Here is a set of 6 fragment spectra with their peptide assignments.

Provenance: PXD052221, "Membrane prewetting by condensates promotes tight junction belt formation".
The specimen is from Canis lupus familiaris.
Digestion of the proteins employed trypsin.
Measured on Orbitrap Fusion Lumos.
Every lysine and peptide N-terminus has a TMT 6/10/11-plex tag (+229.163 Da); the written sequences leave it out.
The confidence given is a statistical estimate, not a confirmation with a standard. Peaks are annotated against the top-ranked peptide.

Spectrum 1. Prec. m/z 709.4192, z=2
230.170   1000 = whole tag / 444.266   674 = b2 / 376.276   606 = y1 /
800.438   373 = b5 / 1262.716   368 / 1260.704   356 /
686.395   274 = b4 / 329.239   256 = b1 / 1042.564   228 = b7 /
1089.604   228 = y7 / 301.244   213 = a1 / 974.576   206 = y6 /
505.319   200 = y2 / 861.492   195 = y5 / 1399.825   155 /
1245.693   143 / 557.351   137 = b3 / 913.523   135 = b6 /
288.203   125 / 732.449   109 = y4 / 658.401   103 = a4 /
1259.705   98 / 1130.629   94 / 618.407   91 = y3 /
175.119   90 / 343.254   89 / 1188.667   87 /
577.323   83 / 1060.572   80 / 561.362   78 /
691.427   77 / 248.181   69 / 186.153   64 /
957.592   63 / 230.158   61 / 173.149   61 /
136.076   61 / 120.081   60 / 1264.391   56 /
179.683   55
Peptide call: VDIENIEK, high, 99%
Error: +0.6 ppm
Bond coverage: 7 of 7
From protein: SUMO-activating enzyme subunit 1 (SAE1, A0A8P0P1Q8)
Species: Canis lupus

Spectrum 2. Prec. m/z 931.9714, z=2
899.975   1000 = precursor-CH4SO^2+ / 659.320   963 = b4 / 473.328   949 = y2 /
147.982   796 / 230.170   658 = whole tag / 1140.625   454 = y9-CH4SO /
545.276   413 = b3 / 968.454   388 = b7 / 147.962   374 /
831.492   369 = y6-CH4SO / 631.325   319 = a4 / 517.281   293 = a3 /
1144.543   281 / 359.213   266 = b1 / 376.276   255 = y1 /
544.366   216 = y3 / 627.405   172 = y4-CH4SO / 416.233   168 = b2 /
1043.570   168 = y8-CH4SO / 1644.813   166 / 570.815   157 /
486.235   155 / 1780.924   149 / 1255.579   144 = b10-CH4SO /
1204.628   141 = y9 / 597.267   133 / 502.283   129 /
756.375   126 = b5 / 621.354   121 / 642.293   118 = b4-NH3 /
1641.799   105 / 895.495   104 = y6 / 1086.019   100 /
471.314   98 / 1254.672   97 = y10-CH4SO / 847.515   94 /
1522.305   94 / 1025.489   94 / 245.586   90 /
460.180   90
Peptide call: EGENPPDGFM(ox)APK, high, 99%
Error: -0.2 ppm
Bond coverage: 9 of 12
From protein: 3'-phosphoadenosine 5'-phosphosulfate synthase 2 (PAPSS2, A0A8P0T059)
Species: Canis lupus

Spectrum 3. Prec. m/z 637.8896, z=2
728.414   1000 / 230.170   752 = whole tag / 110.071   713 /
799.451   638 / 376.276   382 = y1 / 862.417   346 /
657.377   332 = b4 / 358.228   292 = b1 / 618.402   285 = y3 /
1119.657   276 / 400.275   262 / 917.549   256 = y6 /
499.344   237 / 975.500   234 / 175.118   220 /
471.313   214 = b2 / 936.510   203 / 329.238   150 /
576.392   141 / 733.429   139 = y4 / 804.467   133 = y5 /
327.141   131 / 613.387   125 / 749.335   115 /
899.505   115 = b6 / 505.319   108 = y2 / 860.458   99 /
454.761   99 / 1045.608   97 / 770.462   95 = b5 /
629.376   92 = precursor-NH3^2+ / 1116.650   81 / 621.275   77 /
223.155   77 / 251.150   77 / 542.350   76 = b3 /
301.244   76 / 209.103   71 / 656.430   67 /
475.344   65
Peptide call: QLADLEK, high, 99%
Error: -0.1 ppm
Bond coverage: 6 of 6

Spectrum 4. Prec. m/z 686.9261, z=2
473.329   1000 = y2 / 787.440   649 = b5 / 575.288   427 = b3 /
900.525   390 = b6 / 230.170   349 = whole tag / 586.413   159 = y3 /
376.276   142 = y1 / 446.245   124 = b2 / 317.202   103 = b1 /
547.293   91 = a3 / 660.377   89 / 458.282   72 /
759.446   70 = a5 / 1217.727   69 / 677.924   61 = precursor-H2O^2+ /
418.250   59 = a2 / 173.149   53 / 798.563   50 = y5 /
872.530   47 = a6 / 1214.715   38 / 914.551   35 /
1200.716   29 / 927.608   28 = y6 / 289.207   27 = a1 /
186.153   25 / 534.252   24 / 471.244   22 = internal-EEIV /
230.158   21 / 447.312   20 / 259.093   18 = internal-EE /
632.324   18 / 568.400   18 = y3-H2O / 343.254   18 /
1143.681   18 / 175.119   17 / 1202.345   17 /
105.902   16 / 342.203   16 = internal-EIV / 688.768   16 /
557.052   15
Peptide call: SEEIVIPK, high, 99%
Error: -0.2 ppm
Bond coverage: 6 of 7
From protein: Zinc finger CCCH-type containing 7A (ZC3H7A, A0A8C0Q0Z1)
Species: Canis lupus

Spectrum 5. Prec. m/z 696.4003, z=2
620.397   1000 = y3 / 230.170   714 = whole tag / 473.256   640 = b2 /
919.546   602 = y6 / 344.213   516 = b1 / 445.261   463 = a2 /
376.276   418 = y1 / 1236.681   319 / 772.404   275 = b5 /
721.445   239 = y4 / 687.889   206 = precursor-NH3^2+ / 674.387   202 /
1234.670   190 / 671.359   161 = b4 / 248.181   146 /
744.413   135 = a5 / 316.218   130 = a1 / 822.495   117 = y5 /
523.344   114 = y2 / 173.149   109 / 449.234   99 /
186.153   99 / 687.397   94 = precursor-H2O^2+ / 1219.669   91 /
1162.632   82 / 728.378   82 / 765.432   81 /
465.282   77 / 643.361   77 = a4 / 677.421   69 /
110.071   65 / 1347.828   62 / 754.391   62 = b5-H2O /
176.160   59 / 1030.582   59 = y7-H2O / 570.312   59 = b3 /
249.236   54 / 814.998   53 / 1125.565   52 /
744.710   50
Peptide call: NEPTTPFK, high, 99%
Error: -0.1 ppm
Bond coverage: 7 of 7
From protein: Bifunctional glutamate/proline--tRNA ligase (EPRS1, A0A8P0SFT2)
Species: Canis lupus

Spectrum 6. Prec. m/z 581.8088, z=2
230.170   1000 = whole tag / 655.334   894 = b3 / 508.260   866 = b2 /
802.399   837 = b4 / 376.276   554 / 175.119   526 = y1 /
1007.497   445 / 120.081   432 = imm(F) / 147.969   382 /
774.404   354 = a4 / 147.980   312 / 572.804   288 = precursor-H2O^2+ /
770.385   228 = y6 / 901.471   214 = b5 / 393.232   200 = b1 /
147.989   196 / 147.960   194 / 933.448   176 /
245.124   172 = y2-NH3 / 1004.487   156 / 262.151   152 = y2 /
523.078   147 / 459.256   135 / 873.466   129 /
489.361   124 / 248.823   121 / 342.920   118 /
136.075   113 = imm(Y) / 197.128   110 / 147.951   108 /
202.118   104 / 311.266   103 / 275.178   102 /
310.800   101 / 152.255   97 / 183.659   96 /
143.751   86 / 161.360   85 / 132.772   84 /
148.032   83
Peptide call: YDFFVSR, high, 99%
Error: +0.8 ppm
Bond coverage: 6 of 6